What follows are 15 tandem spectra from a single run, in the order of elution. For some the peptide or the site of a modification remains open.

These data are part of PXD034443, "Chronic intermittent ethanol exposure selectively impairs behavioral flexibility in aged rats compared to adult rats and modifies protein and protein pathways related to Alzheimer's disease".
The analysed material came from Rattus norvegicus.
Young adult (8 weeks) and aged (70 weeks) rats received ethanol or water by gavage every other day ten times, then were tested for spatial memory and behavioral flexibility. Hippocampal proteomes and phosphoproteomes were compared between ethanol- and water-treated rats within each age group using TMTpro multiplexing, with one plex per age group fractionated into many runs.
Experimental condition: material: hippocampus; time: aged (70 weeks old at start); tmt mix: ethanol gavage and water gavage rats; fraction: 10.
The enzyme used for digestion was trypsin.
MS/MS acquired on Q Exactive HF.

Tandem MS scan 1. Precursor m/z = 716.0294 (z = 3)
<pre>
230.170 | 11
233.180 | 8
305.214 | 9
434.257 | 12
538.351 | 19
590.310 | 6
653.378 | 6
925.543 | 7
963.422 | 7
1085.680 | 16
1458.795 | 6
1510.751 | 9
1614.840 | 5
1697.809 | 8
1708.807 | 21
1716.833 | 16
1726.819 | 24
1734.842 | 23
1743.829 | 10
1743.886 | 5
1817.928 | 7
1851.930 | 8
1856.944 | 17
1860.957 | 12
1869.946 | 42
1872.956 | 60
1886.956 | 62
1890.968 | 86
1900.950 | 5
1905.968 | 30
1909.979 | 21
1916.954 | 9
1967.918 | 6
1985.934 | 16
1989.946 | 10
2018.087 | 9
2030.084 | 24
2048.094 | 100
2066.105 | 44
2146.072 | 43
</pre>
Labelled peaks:
whole tag	305.214
b(1)	434.257
y(2)	538.351
b(3)-H3PO4	590.310
y(3)	653.378
b(6)-H3PO4	963.422
y(4)	1085.680
y(7)	1458.795
b(8)-H3PO4	1510.751
y(9)-H3PO4	1614.840
p	2146.072
Match: (+304.21)-ESS(+79.97)EEDK(+304.21)DSK(+304.21)
Probability: 55%
Also possible: (+304.21)-ES(+79.97)SEEDK(+304.21)DSK(+304.21) (35%)
Too few site-determining ions to place the modification firmly.

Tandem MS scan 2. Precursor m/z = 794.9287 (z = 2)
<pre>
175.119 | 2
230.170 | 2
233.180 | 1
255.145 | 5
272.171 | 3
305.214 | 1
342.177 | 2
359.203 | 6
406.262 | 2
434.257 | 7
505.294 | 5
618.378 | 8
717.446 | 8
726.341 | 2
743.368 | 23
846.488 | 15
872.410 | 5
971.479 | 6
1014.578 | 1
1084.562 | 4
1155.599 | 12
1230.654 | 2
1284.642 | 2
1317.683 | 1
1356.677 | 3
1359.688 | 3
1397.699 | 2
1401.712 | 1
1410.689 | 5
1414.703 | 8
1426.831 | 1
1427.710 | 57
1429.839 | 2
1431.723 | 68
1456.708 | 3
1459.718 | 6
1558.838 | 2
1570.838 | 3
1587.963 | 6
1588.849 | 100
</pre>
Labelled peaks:
y(1)	175.119
y(2)-NH3	255.145
y(2)	272.171
whole tag	305.214
y(3)-NH3	342.177
y(3)	359.203
a(1)	406.262
b(1)	434.257
b(2)	505.294
b(3)	618.378
b(4)	717.446
y(7)-NH3	726.341
y(7)	743.368
b(5)	846.488
y(8)	872.410
y(9)	971.479
b(7)	1014.578
y(10)	1084.562
y(11)	1155.599
b(9)	1230.654
b(10)	1317.683
p	1588.849
Match: (+304.21)-EALVEPASESPR
Probability: 99%
Intensity explained: 55%

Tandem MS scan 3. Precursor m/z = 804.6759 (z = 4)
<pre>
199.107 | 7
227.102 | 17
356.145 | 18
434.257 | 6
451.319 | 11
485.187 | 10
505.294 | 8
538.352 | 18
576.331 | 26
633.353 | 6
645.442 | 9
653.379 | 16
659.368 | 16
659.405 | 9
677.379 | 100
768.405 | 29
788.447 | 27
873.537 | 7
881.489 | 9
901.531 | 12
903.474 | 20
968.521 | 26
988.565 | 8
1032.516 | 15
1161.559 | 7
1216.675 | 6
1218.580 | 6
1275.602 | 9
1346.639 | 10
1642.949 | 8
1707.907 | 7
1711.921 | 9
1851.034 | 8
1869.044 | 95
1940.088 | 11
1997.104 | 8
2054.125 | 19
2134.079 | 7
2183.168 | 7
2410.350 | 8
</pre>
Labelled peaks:
TP internal	199.107
PE internal	227.102
PEE internal	356.145
b(1)	434.257
y(1)	451.319
PEEE internal	485.187
b(2)	505.294
y(2)	538.352
b(3)	576.331
y(3)	653.379
b(4)-H2O	659.368
PEK(+304.21) internal	659.405
b(4)	677.379
y(4)	768.405
PEK(+304.21)E internal	788.447
y(5)	881.489
PEK(+304.21)EI internal	901.531
b(6)	903.474
y(6)	968.521
PEK(+304.21)EIS internal	988.565
b(7)	1032.516
b(8)	1161.559
b(9)	1218.580
b(10)	1275.602
b(11)	1346.639
y(9)	1642.949
y(11)-H2O	1851.034
y(11)	1869.044
y(12)	1940.088
y(13)	1997.104
y(14)	2054.125
b(15)	2134.079
y(15)	2183.168
Match: (+304.21)-EAATPEEEGGAPEK(+304.21)EISIDDSK(+304.21) isolated at M+1
Probability: 99%
Intensity explained: 92%

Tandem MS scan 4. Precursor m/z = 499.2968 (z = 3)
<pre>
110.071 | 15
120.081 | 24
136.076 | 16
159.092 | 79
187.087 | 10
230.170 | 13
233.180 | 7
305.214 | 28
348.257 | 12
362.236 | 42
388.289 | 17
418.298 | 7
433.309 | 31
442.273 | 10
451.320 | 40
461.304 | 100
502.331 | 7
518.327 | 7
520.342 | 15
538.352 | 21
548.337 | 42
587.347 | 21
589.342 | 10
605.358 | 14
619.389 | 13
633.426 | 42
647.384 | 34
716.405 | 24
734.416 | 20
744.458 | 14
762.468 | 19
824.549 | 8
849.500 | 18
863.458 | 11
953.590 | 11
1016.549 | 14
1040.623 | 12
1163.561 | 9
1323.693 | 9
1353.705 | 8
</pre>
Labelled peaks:
imm. W	159.092
whole tag	305.214
b(1)	362.236
a(2)	433.309
y(1)	451.320
b(2)	461.304
y(2)-H2O	502.331
y(2)	520.342
a(3)	619.389
y(3)	633.426
b(3)	647.384
b(4)-H2O	716.405
b(4)	734.416
y(4)-H2O	744.458
y(4)	762.468
y(5)	849.500
b(5)	863.458
Match: (+304.21)-GVWSELS(-18.01)K(+304.21)
Probability: 90%
Intensity explained: 63%

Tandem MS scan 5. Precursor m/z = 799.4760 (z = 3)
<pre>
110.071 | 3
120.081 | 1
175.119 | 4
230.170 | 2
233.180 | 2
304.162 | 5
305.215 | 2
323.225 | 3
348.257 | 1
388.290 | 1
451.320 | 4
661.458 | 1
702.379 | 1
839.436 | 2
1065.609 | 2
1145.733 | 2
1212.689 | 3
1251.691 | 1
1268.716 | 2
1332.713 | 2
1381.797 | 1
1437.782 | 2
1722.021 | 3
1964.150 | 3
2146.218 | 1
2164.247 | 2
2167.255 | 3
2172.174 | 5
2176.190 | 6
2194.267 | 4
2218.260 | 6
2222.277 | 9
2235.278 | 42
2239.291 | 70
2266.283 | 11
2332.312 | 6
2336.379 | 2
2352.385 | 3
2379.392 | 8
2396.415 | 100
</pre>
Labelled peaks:
y(1)	175.119
whole tag	305.215
y(7)	1145.733
b(9)	1251.691
y(13)	1722.021
y(15)	1964.150
p	2396.415
Match: (+304.21)-QLEALGLAEK(+304.21)PQLVTR + a sodium ion in place of a proton (+21.982 Da) (site open)
Probability: 40%

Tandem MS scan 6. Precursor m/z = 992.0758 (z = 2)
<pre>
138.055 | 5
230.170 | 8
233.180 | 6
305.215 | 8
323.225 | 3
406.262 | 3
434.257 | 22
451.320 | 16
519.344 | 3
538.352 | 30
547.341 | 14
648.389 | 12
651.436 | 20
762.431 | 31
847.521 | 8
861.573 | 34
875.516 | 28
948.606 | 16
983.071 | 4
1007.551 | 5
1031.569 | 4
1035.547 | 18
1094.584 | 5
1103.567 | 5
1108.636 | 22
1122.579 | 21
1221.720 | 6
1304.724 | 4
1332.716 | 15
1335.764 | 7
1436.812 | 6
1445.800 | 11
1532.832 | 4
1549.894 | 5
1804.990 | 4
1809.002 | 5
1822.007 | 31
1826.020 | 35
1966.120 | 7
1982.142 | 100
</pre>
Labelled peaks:
whole tag	305.215
a(1)	406.262
b(1)	434.257
y(1)	451.320
a(2)	519.344
y(2)	538.352
b(2)	547.341
b(3)	648.389
y(3)	651.436
b(4)	762.431
a(5)	847.521
y(5)	861.573
b(5)	875.516
y(6)	948.606
p-H2O^2+	983.071
a(6)	1007.551
b(6)	1035.547
a(7)	1094.584
y(7)	1108.636
b(7)	1122.579
y(8)	1221.720
a(9)	1304.724
b(9)	1332.716
y(9)	1335.764
y(10)	1436.812
b(10)	1445.800
b(11)	1532.832
y(11)	1549.894
Match: (+304.21)-ELTNIC(+57.02)SPIISK(+304.21)
Probability: 99%
Intensity explained: 64%

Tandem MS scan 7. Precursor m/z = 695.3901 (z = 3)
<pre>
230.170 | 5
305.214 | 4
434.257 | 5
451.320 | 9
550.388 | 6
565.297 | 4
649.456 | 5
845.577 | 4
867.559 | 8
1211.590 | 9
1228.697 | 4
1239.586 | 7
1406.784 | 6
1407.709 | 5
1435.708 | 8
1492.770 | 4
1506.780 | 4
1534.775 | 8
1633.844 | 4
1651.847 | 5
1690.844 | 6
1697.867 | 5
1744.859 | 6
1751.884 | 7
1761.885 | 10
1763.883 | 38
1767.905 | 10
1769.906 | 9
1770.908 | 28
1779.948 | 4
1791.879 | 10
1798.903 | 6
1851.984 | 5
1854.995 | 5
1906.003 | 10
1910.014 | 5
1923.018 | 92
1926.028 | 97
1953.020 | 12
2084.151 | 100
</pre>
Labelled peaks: none
Match: unidentified

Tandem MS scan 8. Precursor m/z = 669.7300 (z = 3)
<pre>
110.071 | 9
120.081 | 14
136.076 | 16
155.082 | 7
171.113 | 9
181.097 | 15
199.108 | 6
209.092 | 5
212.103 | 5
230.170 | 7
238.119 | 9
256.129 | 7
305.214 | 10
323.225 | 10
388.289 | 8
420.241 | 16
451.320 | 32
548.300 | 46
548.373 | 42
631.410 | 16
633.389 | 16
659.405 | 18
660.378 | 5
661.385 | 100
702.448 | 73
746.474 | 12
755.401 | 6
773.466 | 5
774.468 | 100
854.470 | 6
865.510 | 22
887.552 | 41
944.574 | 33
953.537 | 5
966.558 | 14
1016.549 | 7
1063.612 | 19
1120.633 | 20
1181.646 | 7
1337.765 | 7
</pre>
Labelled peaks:
imm. Y	136.076
GP internal	155.082
LG internal	171.113
T(-18.01)P internal	181.097
PT internal	199.108
GPT-H2O internal	238.119
GPT internal	256.129
whole tag	305.214
b(1)	420.241
y(1)	451.320
b(2)	548.300
y(2)	548.373
y(3)	631.410
a(3)	633.389
b(3)	661.385
y(4)	702.448
a(4)	746.474
b(4)	774.468
y(5)	865.510
b(5)	887.552
b(6)	944.574
y(6)	966.558
y(7)	1063.612
y(8)	1120.633
Match: (+304.21)-DQLLLGPTYAT(-18.01)PK(+304.21)
Probability: 90%
Intensity explained: 84%

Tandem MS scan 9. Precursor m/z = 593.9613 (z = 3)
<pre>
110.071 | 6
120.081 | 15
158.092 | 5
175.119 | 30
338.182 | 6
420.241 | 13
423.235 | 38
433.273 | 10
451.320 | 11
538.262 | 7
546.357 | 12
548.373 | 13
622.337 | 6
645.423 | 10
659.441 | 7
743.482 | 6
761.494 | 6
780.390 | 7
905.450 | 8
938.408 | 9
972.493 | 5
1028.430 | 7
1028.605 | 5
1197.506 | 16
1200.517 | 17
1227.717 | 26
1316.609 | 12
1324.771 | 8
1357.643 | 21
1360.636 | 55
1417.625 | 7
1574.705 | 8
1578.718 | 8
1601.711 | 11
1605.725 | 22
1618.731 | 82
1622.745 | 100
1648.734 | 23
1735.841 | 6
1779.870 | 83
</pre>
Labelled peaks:
imm. F	120.081
y(1)-NH3	158.092
y(1)	175.119
b(1)	420.241
y(3)	423.235
y(4)	538.262
b(3)	622.337
y(6)	780.390
y(8)-NH3	1028.430
b(9)	1357.643
y(11)	1360.636
p	1779.870
Match: (+304.21)-DTTINEIEDTFR with a sodium ion in place of a proton (+21.982 Da) (unlocalised)
Probability: 90%

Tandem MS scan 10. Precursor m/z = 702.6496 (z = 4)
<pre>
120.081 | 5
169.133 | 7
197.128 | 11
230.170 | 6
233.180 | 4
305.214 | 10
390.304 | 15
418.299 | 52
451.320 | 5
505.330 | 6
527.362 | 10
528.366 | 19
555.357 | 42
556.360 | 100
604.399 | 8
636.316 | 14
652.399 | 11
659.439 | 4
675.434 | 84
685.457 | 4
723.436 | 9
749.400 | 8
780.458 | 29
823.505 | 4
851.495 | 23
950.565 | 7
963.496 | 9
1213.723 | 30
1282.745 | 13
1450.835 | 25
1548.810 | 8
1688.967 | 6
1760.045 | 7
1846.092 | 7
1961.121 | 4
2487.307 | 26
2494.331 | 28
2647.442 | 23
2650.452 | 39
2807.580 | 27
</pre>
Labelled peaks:
imm. F	120.081
whole tag	305.214
b(2)	505.330
b(3)	652.399
b(4)	723.436
b(5)	780.458
a(6)	823.505
b(6)	851.495
b(7)	950.565
y(8)	1213.723
y(9)-H3PO4	1282.745
y(11)-H3PO4	1450.835
y(11)	1548.810
y(14)-H3PO4	1760.045
p	2807.580
Match: (+304.21)-TVFAGAVPVLPAS(+79.97)PPPK(+304.21)DSLR
Probability: 90%
Intensity explained: 29%

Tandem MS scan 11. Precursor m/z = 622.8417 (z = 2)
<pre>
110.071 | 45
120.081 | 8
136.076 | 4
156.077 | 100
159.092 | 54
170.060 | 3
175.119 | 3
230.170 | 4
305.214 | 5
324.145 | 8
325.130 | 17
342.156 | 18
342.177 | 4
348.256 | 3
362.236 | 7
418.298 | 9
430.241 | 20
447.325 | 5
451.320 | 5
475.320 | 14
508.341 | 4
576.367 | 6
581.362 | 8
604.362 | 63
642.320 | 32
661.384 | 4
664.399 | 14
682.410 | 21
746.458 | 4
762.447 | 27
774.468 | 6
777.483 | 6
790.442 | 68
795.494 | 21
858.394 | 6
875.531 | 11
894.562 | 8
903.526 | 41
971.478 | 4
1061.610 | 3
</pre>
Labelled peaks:
imm. H	110.071
y(1)	156.077
imm. W	159.092
whole tag	305.214
y(2)-H2O	324.145
y(2)	342.156
b(1)	362.236
a(2)	447.325
b(2)	475.320
a(3)	576.367
b(3)	604.362
a(4)	762.447
b(4)	790.442
a(5)	875.531
b(5)	903.526
Match: (+304.21)-GIEWLWH
Probability: 99%
Intensity explained: 68%

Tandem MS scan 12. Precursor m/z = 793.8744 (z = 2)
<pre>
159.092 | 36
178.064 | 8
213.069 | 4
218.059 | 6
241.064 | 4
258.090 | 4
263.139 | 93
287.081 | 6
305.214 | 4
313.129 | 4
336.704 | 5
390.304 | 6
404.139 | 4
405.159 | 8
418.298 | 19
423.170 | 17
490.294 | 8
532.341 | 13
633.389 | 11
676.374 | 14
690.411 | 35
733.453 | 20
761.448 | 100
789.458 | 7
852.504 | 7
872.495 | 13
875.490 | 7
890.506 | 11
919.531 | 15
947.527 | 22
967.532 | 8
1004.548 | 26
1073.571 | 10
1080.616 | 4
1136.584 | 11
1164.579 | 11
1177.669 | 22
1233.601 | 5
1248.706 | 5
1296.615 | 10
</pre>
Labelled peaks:
imm. W	159.092
GC(+57.02) internal	218.059
C(+57.02)P internal	258.090
y(2)	263.139
whole tag	305.214
a(1)	390.304
WGC(+57.02) internal	404.139
y(3)-H2O	405.159
b(1)	418.298
y(3)	423.170
b(2)	532.341
b(3)	633.389
b(4)	690.411
a(5)	733.453
b(5)	761.448
a(6)	919.531
b(6)	947.527
b(7)	1004.548
a(8)	1136.584
b(8)	1164.579
Match: (+304.21)-LNTGAWGC(+57.02)C(+57.02)PF
Probability: 99%
Intensity explained: 74%

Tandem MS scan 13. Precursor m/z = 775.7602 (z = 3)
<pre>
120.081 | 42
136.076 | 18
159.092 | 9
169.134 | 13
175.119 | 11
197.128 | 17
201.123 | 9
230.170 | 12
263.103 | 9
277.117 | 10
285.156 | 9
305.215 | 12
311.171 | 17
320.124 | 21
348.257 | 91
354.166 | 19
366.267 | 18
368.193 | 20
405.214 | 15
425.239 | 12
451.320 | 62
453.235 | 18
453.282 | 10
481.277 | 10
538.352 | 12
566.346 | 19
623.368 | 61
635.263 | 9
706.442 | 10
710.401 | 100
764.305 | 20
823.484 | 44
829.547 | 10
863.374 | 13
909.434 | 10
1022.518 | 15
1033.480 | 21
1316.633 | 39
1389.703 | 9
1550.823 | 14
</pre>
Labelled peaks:
imm. F	120.081
PV-CO internal	169.134
PV internal	197.128
SL internal	201.123
b(2)	263.103
FE internal	277.117
NGL internal	285.156
whole tag	305.215
PVN internal	311.171
b(3)	320.124
PVNG internal	368.193
y(1)	451.320
PVNGL internal	481.277
y(2)	566.346
y(3)	623.368
y(4)	710.401
y(5)	823.484
b(8)	909.434
b(9)	1022.518
b(13)	1389.703
Match: FDGIFESLLPVNGLLSGDK(+304.21)
Probability: 99%
Intensity explained: 57%

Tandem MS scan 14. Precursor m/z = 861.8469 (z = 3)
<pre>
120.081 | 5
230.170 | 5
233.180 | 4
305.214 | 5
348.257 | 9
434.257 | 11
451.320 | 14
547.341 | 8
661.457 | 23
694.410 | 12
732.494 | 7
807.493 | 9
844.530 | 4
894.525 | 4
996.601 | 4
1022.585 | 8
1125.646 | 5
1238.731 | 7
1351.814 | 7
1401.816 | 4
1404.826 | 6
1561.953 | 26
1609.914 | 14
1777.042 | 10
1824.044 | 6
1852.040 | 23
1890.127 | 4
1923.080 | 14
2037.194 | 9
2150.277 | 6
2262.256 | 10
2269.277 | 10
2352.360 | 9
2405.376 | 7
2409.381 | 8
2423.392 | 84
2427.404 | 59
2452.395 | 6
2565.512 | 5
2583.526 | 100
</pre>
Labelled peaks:
imm. F	120.081
whole tag	305.214
b(1)	434.257
y(1)	451.320
b(2)	547.341
y(3)	661.457
b(3)	694.410
y(4)	732.494
b(4)	807.493
b(5)	894.525
y(6)	996.601
b(6)	1022.585
y(7)	1125.646
y(8)	1238.731
y(9)	1351.814
y(11)	1561.953
y(13)	1777.042
a(13)	1824.044
b(13)	1852.040
y(14)	1890.127
b(14)	1923.080
y(15)	2037.194
y(16)	2150.277
p	2583.526
Match: (+304.21)-EIFLSQPILLELEAPLK(+304.21) with a sodium ion in place of a proton (+21.982 Da) (unlocalised)
Probability: 90%

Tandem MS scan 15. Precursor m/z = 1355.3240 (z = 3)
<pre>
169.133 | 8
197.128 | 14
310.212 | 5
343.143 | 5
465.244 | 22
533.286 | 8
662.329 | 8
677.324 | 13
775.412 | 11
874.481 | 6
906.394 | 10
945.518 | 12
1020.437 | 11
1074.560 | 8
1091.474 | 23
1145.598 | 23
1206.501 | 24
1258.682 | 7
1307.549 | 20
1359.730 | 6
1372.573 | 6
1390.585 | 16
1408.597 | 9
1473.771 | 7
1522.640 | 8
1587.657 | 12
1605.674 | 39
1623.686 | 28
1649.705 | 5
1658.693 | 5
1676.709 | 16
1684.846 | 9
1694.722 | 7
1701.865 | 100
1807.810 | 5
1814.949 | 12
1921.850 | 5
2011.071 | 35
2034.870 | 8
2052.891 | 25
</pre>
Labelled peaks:
PV-CO internal	169.133
PV internal	197.128
PVI internal	310.212
NMP internal	343.143
b(1)	465.244
y(4)	533.286
y(5)	662.329
b(3)	677.324
y(6)	775.412
y(7)	874.481
b(6)	906.394
y(8)	945.518
b(7)	1020.437
y(9)	1074.560
b(8)	1091.474
y(10)	1145.598
b(9)	1206.501
y(11)	1258.682
b(10)	1307.549
y(12)	1359.730
b(11)-H2O	1390.585
b(11)	1408.597
y(13)	1473.771
b(12)	1522.640
b(13)-H2O	1605.674
b(13)	1623.686
b(14)-H2O	1676.709
y(15)-NH3	1684.846
b(14)	1694.722
y(15)	1701.865
b(15)	1807.810
y(16)	1814.949
b(16)	1921.850
y(18)	2011.071
b(17)-H2O	2034.870
b(17)	2052.891
Match: (+304.21)-C(+57.02)PDGGDNADTTNTALNMPVIPMNTIAEAVIEMINR isolated at M+1
Probability: 99%
Intensity explained: 95%